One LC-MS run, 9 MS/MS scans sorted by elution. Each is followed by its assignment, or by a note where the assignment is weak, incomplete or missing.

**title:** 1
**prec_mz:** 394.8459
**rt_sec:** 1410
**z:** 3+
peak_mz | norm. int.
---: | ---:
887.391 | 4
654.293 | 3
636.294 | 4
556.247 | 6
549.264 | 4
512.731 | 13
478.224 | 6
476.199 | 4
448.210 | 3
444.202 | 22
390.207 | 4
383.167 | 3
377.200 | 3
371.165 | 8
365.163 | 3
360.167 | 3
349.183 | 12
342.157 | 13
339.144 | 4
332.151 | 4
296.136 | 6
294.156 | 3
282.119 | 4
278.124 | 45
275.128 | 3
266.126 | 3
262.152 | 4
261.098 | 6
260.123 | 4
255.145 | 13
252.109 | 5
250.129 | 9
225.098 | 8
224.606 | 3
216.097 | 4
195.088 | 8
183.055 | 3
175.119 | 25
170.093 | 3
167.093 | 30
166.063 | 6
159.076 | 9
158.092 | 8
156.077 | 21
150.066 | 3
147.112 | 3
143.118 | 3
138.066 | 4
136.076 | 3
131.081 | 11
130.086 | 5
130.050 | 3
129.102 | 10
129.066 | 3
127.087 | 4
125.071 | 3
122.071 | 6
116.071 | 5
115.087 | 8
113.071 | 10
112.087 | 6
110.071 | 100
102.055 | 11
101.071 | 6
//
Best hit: ASHGH[Carbamidomethyl]SAESSR
Probability: 75%
Alternatives: something unlisted, 25%
Precursor neutral mass: 1181.516 Da
Fragment matches: immonium E 102.055, immonium H 110.071, immonium R-NH3 112.087, a2 131.081, y1-NH3 158.092, b2 159.076, internal-HG-CO 167.093, y1 175.119, internal-HG 195.088, internal-SH 225.098, internal-GH[Carbamidomethyl] 252.109, y2 262.152, y5-H2O^2+ 266.126, b3-H2O 278.124, internal-H[Carbamidomethyl]S 282.119, b3 296.136, y9^3+ 342.157, y3 349.183, y10^3+ 371.165, y8^2+ 444.202, internal-SHGH[Carbamidomethyl] 476.199, y4 478.224, y9^2+ 512.731, y5 549.264, y10^2+ 556.247, y6 636.294, y8 887.391

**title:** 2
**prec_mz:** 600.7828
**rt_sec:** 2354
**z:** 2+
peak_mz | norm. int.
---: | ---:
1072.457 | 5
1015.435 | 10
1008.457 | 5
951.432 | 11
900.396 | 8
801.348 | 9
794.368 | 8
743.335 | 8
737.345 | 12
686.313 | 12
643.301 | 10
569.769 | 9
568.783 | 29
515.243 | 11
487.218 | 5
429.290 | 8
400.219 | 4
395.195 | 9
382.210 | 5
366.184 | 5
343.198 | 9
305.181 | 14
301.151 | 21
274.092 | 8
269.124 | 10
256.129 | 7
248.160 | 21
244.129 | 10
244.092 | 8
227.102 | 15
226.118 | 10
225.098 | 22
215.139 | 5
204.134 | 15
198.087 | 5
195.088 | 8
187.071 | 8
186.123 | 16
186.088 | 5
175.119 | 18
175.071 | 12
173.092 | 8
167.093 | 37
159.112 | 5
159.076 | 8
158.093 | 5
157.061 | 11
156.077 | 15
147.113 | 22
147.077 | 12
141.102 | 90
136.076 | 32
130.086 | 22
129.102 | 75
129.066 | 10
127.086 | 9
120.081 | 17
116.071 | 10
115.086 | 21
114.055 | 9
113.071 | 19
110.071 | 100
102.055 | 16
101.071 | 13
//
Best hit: [Carbamidomethyl]-KDVDGAYM[Oxidation]TK
Probability: 70%
Alternatives: something unlisted, 30%
Precursor neutral mass: 1199.551 Da
Fragment matches: y1-H2O 129.102, y1-NH3 130.086, immonium Y 136.076, y1 147.113, b1 186.123, internal-DGA 244.092, y2 248.160, b2 301.151, b3-H2O 382.210, y3 395.195, b3 400.219, b4 515.243, parent-CH4SO^2+ 568.783, b6 643.301, y6 686.313, y7-CH4SO 737.345, y7 801.348, y8 900.396, y9-CH4SO 951.432, y9 1015.435

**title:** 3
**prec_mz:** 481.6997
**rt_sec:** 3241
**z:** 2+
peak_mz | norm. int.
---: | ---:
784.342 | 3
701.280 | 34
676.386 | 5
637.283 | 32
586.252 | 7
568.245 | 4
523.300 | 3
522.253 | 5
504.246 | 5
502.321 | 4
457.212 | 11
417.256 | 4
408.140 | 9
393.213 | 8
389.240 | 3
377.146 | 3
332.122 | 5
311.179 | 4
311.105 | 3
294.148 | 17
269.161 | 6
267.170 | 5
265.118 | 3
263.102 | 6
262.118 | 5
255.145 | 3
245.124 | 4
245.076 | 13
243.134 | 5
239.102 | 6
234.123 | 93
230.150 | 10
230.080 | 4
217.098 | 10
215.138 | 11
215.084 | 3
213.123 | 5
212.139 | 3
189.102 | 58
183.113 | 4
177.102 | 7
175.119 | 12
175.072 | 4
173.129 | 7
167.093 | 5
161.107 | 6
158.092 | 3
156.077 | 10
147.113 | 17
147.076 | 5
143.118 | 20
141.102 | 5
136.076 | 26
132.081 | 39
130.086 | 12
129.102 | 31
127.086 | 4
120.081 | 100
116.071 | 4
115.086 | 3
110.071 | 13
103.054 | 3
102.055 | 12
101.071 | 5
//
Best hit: [Carbamidomethyl]-GFDEYM[Oxidation]K
Probability: 70%
Alternatives: something unlisted, 30%
Precursor neutral mass: 961.385 Da
Fragment matches: immonium E 102.055, immonium F 120.081, y1-H2O 129.102, y1-NH3 130.086, immonium Y 136.076, y1 147.113, y2-CH4SO 230.150, a2 234.123, internal-DE 245.076, b2 262.118, internal-FD 263.102, y2 294.148, internal-YM[Oxidation] 311.105, b3 377.146, y3-CH4SO 393.213, internal-DEY 408.140, y3 457.212, y4-CH4SO 522.253, y4-H2O 568.245, y4 586.252, y5-CH4SO 637.283, y5 701.280

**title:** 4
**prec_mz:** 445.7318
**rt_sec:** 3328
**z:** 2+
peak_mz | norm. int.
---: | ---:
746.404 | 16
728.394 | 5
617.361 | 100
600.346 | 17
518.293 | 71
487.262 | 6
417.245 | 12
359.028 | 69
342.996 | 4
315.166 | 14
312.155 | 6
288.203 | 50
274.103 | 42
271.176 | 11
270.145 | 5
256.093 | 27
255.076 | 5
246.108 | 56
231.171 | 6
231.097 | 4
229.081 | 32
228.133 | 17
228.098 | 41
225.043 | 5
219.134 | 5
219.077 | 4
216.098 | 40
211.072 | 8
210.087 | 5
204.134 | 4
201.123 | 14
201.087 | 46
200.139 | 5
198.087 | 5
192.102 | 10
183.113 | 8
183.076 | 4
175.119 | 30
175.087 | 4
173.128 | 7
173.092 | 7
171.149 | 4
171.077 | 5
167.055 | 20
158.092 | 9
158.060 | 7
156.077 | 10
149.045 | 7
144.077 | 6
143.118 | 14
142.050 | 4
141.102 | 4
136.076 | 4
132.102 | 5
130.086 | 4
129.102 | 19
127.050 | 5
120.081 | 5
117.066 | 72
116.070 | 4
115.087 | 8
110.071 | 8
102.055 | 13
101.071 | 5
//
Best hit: [Carbamidomethyl]-SEVTELR
Probability: 85%
Alternatives: something unlisted, 15%
Formula: C36H63N11O15; Mass error: -1.6 ppm; Precursor neutral mass: 889.449 Da
Fragment matches: immonium E 102.055, a1 117.066, y1-NH3 158.092, internal-VT-CO 173.128, y1 175.119, internal-VT-H2O 183.113, internal-VT 201.123, internal-TE 231.097, a2 246.108, b2-H2O 256.093, y2-NH3 271.176, b2 274.103, y2 288.203, y3 417.245, y4 518.293, y5 617.361, y6-H2O 728.394, y6 746.404

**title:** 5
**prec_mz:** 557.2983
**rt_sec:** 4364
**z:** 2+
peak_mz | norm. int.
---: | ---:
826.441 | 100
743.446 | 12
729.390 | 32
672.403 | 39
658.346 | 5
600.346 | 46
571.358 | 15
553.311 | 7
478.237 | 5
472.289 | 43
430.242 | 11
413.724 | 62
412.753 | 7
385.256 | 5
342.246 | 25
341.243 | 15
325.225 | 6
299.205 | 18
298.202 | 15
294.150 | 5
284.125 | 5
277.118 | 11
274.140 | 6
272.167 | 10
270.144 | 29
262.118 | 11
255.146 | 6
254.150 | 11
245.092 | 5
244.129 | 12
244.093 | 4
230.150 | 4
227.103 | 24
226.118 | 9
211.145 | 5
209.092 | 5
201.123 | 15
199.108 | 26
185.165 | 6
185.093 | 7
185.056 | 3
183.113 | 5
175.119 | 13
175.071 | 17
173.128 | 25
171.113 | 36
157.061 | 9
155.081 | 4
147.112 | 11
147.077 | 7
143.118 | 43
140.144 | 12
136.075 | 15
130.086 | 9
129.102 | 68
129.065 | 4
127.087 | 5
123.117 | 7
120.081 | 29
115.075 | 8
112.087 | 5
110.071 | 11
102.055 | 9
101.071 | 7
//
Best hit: SSLPEGIRPGT
Probability: 99%
Formula: C47H80N14O17; Mass error: -0.5 ppm; Precursor neutral mass: 1112.582 Da
Fragment matches: y1-H2O 102.055, immonium R-NH3 112.087, a2 147.077, b2-H2O 157.061, b2 175.071, b3-H2O 270.144, y5^2+ 272.167, y3 274.140, internal-PEG 284.125, y8^2+ 413.724, y4 430.242, internal-PEGIR 553.311, y6 600.346, y7 729.390, y8 826.441

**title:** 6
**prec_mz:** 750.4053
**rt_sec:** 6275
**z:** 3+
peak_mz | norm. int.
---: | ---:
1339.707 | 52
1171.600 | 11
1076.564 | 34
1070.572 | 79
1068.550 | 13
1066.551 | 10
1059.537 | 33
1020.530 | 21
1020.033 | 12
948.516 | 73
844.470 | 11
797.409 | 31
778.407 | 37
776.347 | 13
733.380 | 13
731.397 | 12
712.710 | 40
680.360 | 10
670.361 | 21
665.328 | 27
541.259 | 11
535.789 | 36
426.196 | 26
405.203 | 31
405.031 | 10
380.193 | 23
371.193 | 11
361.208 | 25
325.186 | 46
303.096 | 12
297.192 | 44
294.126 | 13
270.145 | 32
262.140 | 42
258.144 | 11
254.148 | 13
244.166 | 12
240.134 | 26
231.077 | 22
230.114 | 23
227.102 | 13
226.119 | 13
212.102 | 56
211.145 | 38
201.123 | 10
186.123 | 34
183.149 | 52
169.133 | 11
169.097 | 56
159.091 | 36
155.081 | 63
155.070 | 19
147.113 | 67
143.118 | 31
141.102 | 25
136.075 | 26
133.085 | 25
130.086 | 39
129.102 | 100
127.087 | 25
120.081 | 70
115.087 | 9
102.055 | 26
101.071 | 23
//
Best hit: IPGGLSE[Carbamidomethyl]AKPATPEIQEIVDK
Probability: 55%
Alternatives: IPGGLSEAK[Carbamidomethyl]PATPEIQEIVDK, 10%; something unlisted, 35%
Precursor neutral mass: 2248.194 Da
Fragment matches (best match): immonium Q 101.071, immonium E 102.055, y1-H2O 129.102, y1-NH3 130.086, y1 147.113, a2 183.149, b2 211.145, internal-PGG 212.102, internal-GLS-H2O 240.134, internal-GLS 258.144, y2 262.140, internal-PAT 270.145, a4 297.192, b4 325.186, y3 361.208, internal-EIQ 371.193, y9^2+ 535.789, y12^2+ 670.361, y19^3+ 680.360, y20^3+ 712.710, y6 731.397, y7 844.470, y19^2+ 1020.033, y19^2+ isotope 1020.530, y20-H2O^2+ 1059.537, y20^2+ 1068.550, y9 1070.572, y10 1171.600, y12 1339.707

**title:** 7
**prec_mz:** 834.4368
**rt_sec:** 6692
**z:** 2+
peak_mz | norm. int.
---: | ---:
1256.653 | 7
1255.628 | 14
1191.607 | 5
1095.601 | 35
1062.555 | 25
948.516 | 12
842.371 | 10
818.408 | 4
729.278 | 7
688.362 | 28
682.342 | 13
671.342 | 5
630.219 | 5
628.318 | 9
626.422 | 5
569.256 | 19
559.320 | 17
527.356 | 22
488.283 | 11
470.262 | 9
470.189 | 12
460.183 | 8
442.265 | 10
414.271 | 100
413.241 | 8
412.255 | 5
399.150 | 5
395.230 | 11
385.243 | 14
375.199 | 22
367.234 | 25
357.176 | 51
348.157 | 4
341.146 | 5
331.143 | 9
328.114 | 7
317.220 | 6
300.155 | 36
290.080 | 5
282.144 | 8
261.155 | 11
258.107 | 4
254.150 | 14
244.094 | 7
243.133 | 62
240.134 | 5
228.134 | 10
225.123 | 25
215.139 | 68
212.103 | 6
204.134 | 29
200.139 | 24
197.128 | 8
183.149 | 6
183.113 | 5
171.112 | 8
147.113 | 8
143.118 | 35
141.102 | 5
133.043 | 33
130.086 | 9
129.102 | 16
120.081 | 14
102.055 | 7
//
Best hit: unknown
Precursor neutral mass: 1666.859 Da

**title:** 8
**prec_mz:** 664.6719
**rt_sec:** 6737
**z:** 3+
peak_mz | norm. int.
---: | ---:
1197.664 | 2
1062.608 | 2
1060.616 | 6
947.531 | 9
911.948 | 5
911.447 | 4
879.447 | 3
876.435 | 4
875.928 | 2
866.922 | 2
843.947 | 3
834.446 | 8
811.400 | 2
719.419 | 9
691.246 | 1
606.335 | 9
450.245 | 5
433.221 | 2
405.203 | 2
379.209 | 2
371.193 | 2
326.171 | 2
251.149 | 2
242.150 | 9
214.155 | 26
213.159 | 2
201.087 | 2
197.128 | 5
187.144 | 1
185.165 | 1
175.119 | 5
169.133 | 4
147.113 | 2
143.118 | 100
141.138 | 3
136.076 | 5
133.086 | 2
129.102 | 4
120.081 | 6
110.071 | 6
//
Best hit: [Carbamidomethyl]-IAEYM[Oxidation]NHLIDIGVAGFR
Probability: 85%
Alternatives: something unlisted, 15%
Formula: C89H138N24O26S; Mass error: +0.2 ppm; Precursor neutral mass: 1990.994 Da
Fragment matches: immonium H 110.071, immonium F 120.081, immonium Y 136.076, a1 143.118, y1 175.119, internal-AE 201.087, a2 214.155, b2 242.150, internal-HL 251.149, b3 371.193, y3 379.209, y4-NH3 433.221, y4 450.245, y6 606.335, y7 719.419, y8 834.446, y15-H2O^2+ 866.922, y15^2+ 875.928, y15^2+ isotope 876.435, y16-CH4SO^2+ 879.447, y16^2+ 911.447, y16^2+ isotope 911.948, y9 947.531, y10 1060.616, y11 1197.664

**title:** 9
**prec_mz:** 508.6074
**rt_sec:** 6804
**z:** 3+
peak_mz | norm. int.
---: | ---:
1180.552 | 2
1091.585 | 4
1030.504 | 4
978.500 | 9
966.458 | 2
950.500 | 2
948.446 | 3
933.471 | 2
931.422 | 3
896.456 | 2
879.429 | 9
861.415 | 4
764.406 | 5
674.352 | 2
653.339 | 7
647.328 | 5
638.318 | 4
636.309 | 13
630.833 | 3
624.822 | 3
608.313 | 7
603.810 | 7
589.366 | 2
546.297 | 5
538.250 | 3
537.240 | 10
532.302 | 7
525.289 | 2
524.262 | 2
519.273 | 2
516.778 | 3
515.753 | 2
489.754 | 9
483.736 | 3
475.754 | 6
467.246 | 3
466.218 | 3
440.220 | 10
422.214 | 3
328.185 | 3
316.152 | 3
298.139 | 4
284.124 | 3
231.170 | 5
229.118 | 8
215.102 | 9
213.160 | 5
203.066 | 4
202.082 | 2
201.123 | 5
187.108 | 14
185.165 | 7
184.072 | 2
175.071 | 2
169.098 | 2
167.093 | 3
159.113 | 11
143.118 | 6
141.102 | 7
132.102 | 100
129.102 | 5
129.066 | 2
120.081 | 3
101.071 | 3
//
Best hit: GAVH[Carbamidomethyl]DVKDVLDSVL
Probability: 55%
Alternatives: [Carbamidomethyl]-GAVHDVKDVLDSVL, 15%; something unlisted, 30%
Precursor neutral mass: 1522.800 Da
Fragment matches (best match): a2 101.071, b2 129.066, y1 132.102, internal-SV-CO 159.113, internal-SV-H2O 169.098, internal-DS-CO 175.071, internal-SV 187.108, internal-LD-CO 201.123, internal-DS 203.066, y2-H2O 213.160, internal-DV 215.102, internal-LD 229.118, y2 231.170, internal-LDS-H2O 298.139, internal-LDS 316.152, internal-DVL 328.185, b4 422.214, b8^2+ 440.220, b9^2+ 489.754, b5 537.240, b10^2+ 546.297, b11^2+ 603.810, a6 608.313, b6 636.309, b12-H2O^2+ 638.318, b12^2+ 647.328, b7 764.406, b8-H2O 861.415, b8 879.429, a9 950.500, b9 978.500, b10 1091.585

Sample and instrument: organism=Homo sapiens. The study evaluates tape stripping of the stratum corneum as a non-invasive way to profile the skin proteome in actinic keratosis. Tape strips from lesional and normal skin of five patients were analysed by label-free LC-MS/MS, each in two technical replicate injections. Tape-stripped stratum corneum; RapiGest extraction with sonication and heating, TCEP reduction, iodoacetamide alkylation, trypsin digestion, Oasis HLB desalting; label-free LC-MS/MS on Q Exactive. Recorded for this sample: material: skin stratum corneum (tape strip); clinical group: normal skin. Protein cleavage by trypsin. The spectra come from Q Exactive, and fragmentation was by HCD.